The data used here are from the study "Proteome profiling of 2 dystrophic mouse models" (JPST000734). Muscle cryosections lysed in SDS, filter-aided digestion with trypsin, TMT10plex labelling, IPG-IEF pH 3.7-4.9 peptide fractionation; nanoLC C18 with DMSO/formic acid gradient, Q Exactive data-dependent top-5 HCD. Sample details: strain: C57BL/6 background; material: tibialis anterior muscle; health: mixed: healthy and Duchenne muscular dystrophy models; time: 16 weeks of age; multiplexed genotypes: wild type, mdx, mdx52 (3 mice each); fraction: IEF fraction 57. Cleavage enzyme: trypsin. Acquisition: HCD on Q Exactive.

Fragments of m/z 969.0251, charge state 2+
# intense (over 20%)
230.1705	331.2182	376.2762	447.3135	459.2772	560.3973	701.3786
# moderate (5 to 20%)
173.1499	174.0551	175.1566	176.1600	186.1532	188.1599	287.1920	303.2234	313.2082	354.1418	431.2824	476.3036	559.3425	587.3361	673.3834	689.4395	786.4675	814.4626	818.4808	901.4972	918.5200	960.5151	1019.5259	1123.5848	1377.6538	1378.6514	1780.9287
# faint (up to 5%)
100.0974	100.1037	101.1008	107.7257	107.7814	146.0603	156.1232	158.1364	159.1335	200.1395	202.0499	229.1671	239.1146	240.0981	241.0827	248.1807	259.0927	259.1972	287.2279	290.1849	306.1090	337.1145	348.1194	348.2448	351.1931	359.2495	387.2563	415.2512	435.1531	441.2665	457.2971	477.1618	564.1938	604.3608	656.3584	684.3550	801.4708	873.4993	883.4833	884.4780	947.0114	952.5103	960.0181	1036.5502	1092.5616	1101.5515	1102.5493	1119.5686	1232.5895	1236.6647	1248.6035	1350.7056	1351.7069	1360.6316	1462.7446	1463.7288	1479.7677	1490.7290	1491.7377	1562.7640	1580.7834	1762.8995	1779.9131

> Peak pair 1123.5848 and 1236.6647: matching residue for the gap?
It works out to 113.0799, which fits leucine or isoleucine (L/I) (residue mass 113.0841).

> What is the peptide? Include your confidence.
(+229.16)-TQQNLSW(+31.99)EEIAK(+229.16)
Probability correct: 90%

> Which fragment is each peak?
[(230.17, "intact tag"), (241.08, "int(EE-18)"), (259.09, "int(EE)"), (303.22, "a1"), (306.11, "int(SW(+31.99))"), (331.22, "b1"), (348.12, "int(W(+31.99)E)"), (359.25, "y1-17"), (376.28, "y1"), (431.28, "a2"), (435.15, "int(SW(+31.99)E)"), (441.27, "b2-18"), (447.31, "y2"), (459.28, "b2"), (477.16, "int(W(+31.99)EE)"), (559.34, "a3"), (560.40, "y3"), (564.19, "int(SW(+31.99)EE)"), (587.34, "b3"), (673.38, "a4"), (684.36, "b4-17"), (689.44, "y4"), (701.38, "b4"), (786.47, "a5"), (814.46, "b5"), (818.48, "y5"), (873.50, "a6"), (883.48, "b6-18"), (901.50, "b6"), (960.02, "prec-18^2"), (960.52, "prec-17^2"), (1019.53, "y6-17"), (1036.55, "y6"), (1101.55, "b7-18"), (1119.57, "b7"), (1123.58, "y7"), (1236.66, "y8"), (1248.60, "b8"), (1350.71, "y9"), (1351.71, "y9 iso1"), (1360.63, "b9-17"), (1377.65, "b9"), (1378.65, "b9 iso1"), (1462.74, "a10"), (1490.73, "b10"), (1491.74, "b10 iso1")]

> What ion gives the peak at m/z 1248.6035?
m/z 1248.6035 is b8: the first 8 residues (TQQNLSWE), charge 1+.

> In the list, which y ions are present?
y1, y2, y3, y4, y5, y6, y7, y8 and y9.

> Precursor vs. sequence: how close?
The m/z should be 969.0227 in theory, so the error is +2.5 ppm.